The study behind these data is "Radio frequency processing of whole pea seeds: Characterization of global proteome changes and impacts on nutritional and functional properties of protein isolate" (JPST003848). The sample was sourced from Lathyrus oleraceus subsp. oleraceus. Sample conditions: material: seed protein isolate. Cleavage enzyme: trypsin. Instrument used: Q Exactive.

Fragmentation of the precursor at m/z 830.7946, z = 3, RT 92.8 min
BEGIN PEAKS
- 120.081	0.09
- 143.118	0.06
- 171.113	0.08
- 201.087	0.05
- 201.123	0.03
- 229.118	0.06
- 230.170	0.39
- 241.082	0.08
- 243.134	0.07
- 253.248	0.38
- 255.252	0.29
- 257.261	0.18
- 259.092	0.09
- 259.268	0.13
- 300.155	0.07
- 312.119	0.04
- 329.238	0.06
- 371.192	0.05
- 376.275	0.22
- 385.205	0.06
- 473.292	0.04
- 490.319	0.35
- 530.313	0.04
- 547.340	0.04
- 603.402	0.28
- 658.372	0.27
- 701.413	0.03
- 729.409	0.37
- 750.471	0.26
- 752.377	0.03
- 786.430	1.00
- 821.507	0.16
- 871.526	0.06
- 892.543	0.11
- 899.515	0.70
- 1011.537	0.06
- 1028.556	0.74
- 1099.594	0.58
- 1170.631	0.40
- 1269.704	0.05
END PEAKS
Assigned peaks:
376.275 y(1)
490.319 y(2)
603.402 y(3)
750.471 y(4)
821.507 y(5)
892.543 y(6)
329.238 b(1)
530.313 b(3)
658.372 b(4)
729.409 b(5)
786.430 b(6)
899.515 b(7)
1028.556 b(8)
1099.594 b(9)
1170.631 b(10)
1269.704 b(11)
473.292 y(2)-NH3
1011.537 b(8)-NH3
701.413 a(5)
143.118 GL-CO internal
171.113 GL internal
201.087 EA internal
201.123 VE-CO internal
229.118 VE internal
241.082 EE-H2O internal
243.134 LE internal
259.092 EE internal
300.155 GLE internal
371.192 AGLE internal
385.205 LEAA internal
120.081 immonium F
230.170 cleaved tag
Proposed peptides: {"(tmt)-VSNQAGLEAAVEEAAAFLNK(tmt)": 0.99}
Calculated mass: 2489.3531 Da
Error: +3.5 ppm
Share of listed intensity explained: 86%
Cleavages seen: 16 of 19
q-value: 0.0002
Order not shown by the fragments: S2-N3, E12-A14